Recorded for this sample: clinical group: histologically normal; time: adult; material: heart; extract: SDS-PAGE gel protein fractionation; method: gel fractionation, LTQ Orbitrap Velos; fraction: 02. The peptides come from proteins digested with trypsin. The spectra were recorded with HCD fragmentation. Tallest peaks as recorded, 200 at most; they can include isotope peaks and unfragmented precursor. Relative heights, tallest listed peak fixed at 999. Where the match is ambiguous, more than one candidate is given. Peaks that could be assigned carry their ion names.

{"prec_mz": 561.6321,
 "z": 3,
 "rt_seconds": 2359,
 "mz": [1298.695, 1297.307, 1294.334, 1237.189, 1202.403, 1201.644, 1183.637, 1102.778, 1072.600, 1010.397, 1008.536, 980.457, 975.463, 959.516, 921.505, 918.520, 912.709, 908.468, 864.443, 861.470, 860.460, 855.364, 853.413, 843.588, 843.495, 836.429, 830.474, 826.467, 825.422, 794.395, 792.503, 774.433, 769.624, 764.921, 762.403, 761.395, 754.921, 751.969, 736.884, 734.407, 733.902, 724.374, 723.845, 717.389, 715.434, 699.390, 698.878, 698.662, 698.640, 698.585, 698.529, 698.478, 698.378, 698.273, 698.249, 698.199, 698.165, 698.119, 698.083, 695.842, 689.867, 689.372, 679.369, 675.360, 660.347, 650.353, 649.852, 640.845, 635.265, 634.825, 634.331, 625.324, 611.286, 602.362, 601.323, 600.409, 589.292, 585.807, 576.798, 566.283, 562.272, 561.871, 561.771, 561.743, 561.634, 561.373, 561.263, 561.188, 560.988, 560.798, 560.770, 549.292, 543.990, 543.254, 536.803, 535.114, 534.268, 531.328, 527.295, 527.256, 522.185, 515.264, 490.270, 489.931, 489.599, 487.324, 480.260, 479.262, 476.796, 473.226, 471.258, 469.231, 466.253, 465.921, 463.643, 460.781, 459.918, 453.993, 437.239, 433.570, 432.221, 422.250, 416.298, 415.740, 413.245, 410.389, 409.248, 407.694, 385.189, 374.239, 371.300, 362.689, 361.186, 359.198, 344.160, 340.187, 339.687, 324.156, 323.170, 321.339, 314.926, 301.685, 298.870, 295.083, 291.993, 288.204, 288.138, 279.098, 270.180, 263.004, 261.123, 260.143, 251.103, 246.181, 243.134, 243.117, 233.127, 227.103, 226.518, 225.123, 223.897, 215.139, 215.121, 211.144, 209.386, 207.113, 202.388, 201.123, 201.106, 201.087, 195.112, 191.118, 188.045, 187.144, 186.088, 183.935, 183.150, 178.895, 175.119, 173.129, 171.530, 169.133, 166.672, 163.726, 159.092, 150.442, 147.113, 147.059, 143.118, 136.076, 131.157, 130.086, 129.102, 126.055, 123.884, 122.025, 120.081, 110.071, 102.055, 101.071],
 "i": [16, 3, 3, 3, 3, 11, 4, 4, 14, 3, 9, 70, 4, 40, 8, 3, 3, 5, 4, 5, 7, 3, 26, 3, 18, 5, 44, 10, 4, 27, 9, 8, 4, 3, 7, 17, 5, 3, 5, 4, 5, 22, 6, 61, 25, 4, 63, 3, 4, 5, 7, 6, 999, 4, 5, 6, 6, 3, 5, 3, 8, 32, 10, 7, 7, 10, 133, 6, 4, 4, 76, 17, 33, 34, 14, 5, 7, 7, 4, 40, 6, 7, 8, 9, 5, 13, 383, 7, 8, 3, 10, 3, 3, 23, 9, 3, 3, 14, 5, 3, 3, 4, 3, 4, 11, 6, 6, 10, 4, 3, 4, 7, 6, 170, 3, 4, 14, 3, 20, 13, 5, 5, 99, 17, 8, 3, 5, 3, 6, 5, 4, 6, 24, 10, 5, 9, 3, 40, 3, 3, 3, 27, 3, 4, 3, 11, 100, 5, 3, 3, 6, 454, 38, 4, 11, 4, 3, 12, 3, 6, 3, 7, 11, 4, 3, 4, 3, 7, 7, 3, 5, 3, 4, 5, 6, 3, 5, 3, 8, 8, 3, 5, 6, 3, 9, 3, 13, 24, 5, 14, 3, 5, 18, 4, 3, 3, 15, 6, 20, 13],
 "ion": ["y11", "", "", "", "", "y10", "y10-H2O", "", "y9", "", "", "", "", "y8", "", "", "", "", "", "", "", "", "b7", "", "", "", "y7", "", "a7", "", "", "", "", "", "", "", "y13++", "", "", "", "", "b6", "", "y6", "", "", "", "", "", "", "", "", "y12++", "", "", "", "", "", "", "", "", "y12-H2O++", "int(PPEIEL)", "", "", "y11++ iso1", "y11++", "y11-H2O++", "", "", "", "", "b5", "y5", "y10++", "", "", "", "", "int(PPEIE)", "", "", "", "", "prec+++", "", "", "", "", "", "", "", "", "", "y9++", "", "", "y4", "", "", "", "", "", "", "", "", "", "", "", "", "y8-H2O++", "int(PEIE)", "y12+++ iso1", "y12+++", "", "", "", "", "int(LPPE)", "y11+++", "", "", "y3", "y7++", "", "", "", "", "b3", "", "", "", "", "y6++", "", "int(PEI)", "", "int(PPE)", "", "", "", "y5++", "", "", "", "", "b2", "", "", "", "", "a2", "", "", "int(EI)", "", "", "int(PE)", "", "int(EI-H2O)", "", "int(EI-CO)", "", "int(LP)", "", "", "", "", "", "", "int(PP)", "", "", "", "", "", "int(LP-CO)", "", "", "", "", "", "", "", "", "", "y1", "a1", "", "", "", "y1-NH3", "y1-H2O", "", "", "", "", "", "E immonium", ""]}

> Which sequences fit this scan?
(carb)-MLPPEIELDADLRK 0.99